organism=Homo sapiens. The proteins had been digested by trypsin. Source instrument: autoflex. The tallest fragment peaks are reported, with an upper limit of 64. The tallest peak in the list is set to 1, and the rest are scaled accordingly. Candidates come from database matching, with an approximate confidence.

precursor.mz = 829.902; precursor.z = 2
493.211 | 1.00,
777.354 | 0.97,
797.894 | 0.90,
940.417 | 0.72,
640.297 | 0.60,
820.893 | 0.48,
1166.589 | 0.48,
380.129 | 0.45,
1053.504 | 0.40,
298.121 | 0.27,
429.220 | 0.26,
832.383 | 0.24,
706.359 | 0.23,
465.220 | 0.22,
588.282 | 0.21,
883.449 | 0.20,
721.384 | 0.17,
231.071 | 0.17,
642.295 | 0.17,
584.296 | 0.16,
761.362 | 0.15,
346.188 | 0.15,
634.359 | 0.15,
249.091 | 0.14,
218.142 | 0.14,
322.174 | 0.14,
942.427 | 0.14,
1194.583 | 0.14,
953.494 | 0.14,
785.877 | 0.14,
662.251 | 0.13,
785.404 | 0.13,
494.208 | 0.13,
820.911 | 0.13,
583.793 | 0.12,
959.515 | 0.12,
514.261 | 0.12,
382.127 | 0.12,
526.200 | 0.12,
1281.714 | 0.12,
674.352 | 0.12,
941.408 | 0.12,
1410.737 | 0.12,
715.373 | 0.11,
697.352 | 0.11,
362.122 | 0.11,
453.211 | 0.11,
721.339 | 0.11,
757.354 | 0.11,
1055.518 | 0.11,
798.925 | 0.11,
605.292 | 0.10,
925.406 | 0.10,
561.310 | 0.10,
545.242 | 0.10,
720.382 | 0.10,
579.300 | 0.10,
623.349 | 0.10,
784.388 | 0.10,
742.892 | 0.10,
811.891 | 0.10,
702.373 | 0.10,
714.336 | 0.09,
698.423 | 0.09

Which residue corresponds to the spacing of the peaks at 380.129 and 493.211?
Gap of 113.082 observed, consistent with residue mass 113.084 for leucine or isoleucine (L/I).

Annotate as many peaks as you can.
640.297 is y6; 777.354 is y7; 940.417 is y8; 1053.504 is y9; 1166.589 is y10; 583.793 is y10++; 1410.737 is y12; 249.091 is b2; 380.129 is b3; 493.211 is b4; 697.352 is y12-NH3++; 362.122 is b3-H2O; 588.282 is b5-H2O; 465.220 is a4; 820.893 is precursor-H2O++; 584.296 is y10++ M+1

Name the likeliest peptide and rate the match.
M(ox)TMLLLYHSTMSSK
Match confidence: highly likely
Could also be: n/a

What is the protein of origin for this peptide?
Nuclear mitotic apparatus protein 1 (NUMA1, Q14980), residues 98 to 111.

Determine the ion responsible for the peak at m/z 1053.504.
What appears at m/z 1053.504 is y9, namely the last 9 residues (LYHSTMSSK), charge 1+.